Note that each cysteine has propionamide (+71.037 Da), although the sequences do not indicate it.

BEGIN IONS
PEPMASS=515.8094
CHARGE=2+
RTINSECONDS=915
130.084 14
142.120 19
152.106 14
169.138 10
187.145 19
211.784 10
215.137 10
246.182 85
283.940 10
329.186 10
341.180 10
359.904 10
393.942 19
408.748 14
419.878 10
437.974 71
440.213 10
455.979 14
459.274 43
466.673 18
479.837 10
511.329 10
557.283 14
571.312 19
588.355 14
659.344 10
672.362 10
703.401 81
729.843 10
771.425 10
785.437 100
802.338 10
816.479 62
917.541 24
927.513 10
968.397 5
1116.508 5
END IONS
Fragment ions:
130.08  y1-NH3
187.15  a2
215.14  b2
246.18  y2
408.75  y7(2+)
459.27  y8(2+)
703.40  y6
785.44  b7
816.48  y7
917.54  y8
Possible peptides:
* LTLDKVDVK, high
Modified residues: none; Formula: C46H83N11O15; Share of listed intensity explained: 55%; Protein: Phosphoglycerate kinase (pgk1, A0A8C4IFY6); Protein positions: 7-15; Order taken from the database: D4-D7, V8-K9

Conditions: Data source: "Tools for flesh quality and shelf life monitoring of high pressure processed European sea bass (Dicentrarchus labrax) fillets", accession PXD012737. Source organism: Dicentrarchus labrax. Myofibrillar (Tris/DTT/SDS) or sarcoplasmic (Tris) muscle extracts, acrylamide alkylation, short-GeLC in-gel trypsin digestion, C18 cleanup; nanoLC ChromXP C18 45 min gradient, TripleTOF 5600, IDA library of pooled mixture then SWATH per pool. Recorded for this sample: run type: pooled QC. The digestion used trypsin. Data were collected on TripleTOF 5600.